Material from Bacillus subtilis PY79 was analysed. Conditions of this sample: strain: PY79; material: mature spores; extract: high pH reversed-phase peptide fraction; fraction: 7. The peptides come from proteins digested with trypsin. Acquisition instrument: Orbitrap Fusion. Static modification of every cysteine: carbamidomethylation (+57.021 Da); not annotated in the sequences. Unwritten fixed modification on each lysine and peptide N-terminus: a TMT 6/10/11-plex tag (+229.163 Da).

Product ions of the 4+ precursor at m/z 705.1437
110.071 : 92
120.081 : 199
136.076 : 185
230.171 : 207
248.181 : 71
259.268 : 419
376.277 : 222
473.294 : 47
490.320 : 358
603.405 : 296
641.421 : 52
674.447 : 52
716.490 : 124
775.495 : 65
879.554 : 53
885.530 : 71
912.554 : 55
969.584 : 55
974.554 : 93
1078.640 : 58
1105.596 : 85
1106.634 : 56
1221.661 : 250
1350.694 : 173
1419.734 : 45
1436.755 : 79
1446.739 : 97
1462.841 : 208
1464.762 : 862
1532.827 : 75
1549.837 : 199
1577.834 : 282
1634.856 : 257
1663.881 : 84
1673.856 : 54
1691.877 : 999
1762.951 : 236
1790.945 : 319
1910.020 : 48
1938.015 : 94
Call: AIFLTHGHDENIGGVFYLLNK with an M+1 precursor
Assignment confidence: 90%
Modified residues: only the fixed ones; Formula: C126[13C]8H204N30[15N]2O34; Monoisotopic mass: 2815.5427 Da; Intensity explained: 72%; Neutral mass: 2816.546 Da (M+1 peak)
Peaks accounted for: imm H at 110.071, imm F at 120.081, imm Y at 136.076, whole tag at 230.171, y1 at 376.277, y2-17 at 473.294, y2 at 490.320, y3 at 603.405, b4 at 674.447, y4 at 716.490, b5 at 775.495, y5 at 879.554, b6 at 912.554, b7 at 969.584, a8 at 1078.640, b8 at 1106.634, b9 at 1221.661, b10 at 1350.694, b11-18 at 1446.739, a12 at 1549.837, b12 at 1577.834, b13 at 1634.856, a14 at 1663.881, b14-18 at 1673.856, b14 at 1691.877, a15 at 1762.951, b15 at 1790.945, a16 at 1910.020, b16 at 1938.015